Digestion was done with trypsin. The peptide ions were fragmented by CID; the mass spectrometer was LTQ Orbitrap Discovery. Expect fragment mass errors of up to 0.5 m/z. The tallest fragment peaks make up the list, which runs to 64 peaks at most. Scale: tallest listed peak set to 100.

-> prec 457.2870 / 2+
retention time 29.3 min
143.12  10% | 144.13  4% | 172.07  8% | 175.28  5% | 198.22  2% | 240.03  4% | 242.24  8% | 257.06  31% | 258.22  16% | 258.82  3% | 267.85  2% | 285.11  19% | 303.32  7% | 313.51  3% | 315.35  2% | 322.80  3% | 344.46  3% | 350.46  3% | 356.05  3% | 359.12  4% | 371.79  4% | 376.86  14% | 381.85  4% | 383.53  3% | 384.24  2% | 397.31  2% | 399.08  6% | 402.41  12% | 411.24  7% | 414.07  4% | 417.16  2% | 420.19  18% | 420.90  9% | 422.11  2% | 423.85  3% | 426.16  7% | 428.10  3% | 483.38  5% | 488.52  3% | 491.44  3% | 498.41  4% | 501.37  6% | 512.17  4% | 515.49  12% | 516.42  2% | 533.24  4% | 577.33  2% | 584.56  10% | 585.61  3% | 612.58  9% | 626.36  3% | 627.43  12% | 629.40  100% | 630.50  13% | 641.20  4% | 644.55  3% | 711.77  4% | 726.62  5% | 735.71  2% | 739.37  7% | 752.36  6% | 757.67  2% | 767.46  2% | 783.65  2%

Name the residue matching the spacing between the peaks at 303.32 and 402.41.
The spacing of 99.09 matches valine (V), whose residue mass is 99.07.

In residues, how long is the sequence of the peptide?
7 amino acid residues.

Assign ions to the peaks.
303.32 → y2 +RK
402.41 → y3 +V
515.49 → y4 +I
629.40 → y5 +N
172.07 → b1 +[Carbamidomethyl]-N
285.11 → b2 +I
399.08 → b3 +N
512.17 → b4 +I
767.46 → b6 +VR
257.06 → a2
516.42 → y4 M+1
630.50 → y5 M+1

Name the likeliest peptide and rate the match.
1) [Carbamidomethyl]-NINIVRK | 0.85

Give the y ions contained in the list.
y2, y3, y4 and y5.